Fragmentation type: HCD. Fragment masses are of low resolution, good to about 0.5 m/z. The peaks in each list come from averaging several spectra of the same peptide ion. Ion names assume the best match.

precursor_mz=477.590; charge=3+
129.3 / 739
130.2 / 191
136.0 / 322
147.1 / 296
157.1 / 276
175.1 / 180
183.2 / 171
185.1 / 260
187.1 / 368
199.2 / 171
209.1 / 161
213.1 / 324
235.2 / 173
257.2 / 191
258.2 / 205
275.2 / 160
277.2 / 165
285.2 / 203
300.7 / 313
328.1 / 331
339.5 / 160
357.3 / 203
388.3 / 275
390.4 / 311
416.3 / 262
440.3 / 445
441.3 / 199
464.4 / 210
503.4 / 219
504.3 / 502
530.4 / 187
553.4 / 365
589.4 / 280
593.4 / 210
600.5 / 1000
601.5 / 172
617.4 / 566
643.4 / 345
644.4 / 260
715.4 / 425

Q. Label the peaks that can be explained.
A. 600.5 [y5] | 129.3 [y1-H2O] | 617.4 [b5] | 504.3 [b4] | 715.4 [y6] | 300.7 [y5²⁺] | 147.1 [y1] | 589.4 [a5] | 388.3 [y3] | 416.3 [b7²⁺] | 503.4 [y4] | 464.4 [y8²⁺] | 593.4 [y10-H2O²⁺] | 357.3 [b3] | 601.5 [y5+i] | 275.2 [y2]

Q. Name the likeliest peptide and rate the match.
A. {"KVEM(+15.99)LVDPDLQK": 0.99}

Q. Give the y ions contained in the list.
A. y1, y2, y3, y4, y5, y6 and y8.

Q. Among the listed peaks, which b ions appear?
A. b3, b4, b5 and b7.

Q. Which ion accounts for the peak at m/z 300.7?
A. m/z 300.7 is assigned as y5²⁺, that is, the last 5 residues (PDLQK), charge 2+.

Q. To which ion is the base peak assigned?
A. For m/z 600.5, the assignment is y5: the last 5 residues (PDLQK), charge 1+.